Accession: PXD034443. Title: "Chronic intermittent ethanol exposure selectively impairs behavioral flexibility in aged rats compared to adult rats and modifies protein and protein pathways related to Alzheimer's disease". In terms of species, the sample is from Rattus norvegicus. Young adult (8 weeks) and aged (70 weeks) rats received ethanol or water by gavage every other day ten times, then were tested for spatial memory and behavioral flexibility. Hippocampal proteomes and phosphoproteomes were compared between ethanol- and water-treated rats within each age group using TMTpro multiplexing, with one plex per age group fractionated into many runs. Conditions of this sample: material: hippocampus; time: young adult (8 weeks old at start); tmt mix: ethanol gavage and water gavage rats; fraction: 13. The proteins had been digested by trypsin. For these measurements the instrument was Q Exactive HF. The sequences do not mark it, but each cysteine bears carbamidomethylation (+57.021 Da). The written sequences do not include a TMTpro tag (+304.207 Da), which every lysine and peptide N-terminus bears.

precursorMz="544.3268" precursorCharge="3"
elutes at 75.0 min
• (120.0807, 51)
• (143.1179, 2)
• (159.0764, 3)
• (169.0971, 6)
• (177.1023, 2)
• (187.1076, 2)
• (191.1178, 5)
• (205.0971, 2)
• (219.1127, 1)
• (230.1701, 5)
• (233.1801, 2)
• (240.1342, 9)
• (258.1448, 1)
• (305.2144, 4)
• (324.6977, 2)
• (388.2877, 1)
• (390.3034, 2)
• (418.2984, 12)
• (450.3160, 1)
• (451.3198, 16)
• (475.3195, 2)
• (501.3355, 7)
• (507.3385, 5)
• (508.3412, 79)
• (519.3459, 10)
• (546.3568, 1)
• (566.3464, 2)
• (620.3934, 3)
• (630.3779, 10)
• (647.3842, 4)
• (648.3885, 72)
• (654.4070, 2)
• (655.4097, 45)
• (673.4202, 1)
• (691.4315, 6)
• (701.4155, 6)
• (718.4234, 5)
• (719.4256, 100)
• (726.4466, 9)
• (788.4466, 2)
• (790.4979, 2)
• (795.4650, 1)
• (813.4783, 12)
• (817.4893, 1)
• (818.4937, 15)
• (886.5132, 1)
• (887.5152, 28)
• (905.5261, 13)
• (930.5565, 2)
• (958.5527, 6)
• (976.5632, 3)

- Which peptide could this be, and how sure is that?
  LTEAVSAFGK
Reliability: almost certain

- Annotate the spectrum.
  120.08: immonium F
159.08: internal SA
169.10: internal VS-H2O
177.10: internal FG-CO
187.11: internal VS
191.12: internal AF-CO
205.10: internal FG
219.11: internal AF
240.13: internal AVS-H2O
258.14: internal AVS
305.21: tag ion
390.30: a1
418.30: b1
451.32: y1
501.34: b2-H2O
508.34: y2
519.35: b2
620.39: a3
630.38: b3-H2O
648.39: b3
655.41: y3
691.43: a4
701.42: b4-H2O
719.43: b4
726.45: y4
790.50: a5
795.47: y5-H2O
813.48: y5
818.49: b5
887.52: b6-H2O
905.53: b6
958.55: b7-H2O
976.56: b7

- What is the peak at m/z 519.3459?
  The m/z 519.3459 peak is b2, meaning the first 2 residues (LT), charge 1+.

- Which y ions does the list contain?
  y1, y2, y3, y4 and y5.

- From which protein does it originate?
  Protein bassoon (Bsn, O88778), residues 3923 to 3932.

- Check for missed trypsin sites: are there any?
  No.